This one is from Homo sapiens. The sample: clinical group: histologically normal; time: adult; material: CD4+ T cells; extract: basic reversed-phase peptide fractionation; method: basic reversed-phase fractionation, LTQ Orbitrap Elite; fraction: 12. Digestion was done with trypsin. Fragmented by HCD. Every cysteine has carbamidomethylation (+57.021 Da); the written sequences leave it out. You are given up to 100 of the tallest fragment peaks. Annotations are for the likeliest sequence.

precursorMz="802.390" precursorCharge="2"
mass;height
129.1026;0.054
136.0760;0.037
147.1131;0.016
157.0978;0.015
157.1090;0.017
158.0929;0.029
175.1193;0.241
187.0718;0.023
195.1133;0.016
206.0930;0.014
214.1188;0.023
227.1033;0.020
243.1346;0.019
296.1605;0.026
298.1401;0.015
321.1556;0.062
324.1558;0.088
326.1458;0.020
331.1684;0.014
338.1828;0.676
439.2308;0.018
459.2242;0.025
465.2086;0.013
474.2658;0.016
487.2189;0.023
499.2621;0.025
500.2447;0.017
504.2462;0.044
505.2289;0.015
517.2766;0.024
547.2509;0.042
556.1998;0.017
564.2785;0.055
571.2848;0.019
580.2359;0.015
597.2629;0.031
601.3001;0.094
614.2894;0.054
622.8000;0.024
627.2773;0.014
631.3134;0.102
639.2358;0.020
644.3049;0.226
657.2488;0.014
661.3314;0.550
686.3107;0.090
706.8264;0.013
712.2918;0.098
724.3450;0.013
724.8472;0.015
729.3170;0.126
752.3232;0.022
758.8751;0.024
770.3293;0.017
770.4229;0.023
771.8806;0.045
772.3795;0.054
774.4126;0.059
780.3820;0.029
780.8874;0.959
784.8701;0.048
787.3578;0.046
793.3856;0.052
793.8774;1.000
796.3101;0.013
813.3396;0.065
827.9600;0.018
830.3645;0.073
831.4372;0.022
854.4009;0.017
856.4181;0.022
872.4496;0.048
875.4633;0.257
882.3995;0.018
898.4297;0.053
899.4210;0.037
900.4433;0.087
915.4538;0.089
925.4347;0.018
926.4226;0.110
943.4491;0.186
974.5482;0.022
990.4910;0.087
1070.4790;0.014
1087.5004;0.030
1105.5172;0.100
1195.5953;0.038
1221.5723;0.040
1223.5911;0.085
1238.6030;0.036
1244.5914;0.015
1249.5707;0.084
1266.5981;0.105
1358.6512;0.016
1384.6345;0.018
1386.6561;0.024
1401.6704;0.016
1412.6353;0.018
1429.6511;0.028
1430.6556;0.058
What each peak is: 175.1193 (y1) | 338.1828 (y2) | 564.2785 (y4) | 661.3314 (y5) | 774.4126 (y6) | 875.4633 (y7) | 990.4910 (y8) | 1105.5172 (y9) | 631.3134 (y10^2) | 724.3450 (y12^2) | 157.0978 (b1) | 214.1188 (b2) | 499.2621 (b4) | 614.2894 (b5) | 729.3170 (b6) | 830.3645 (b7) | 943.4491 (b8) | 1266.5981 (b11) | 1429.6511 (b12) | 157.1090 (y1-H2O) | 158.0929 (y1-NH3) | 321.1556 (y2-NH3) | 547.2509 (y4-NH3) | 644.3049 (y5-NH3) | 1087.5004 (y9-H2O) | 1244.5914 (y10-NH3) | 622.8000 (y10-NH3^2) | 1430.6556 (y12-NH3) | 597.2629 (b5-NH3) | 712.2918 (b6-NH3) | 813.3396 (b7-NH3) | 925.4347 (b8-H2O) | 926.4226 (b8-NH3) | 1249.5707 (b11-NH3) | 1412.6353 (b12-NH3) | 706.8264 (b12-NH3^2) | 129.1026 (a1) | 915.4538 (a8) | 1238.6030 (a11) | 1401.6704 (a12) | 793.3856 (p-H2O^2) | 793.8774 (p-NH3^2) | 187.0718 (internal-GE) | 195.1133 (internal-PP) | 227.1033 (internal-PE) | 324.1558 (internal-PPE) | 487.2189 (internal-PPEY) | 136.0760 (immonium Y) | 724.8472 (y12^2 13C)
Peptide candidates:
- [Carbamyl]-LGERDDTIPPEYR: very strong
Mods: carbamylation on the N-terminus
Molecular formula: C68H106N20O25
Monoisotopic mass: 1602.7638 Da
Matched intensity: 68%
Cleavages seen: 11 of 12
Order not fixed by the main ion series: P10-E11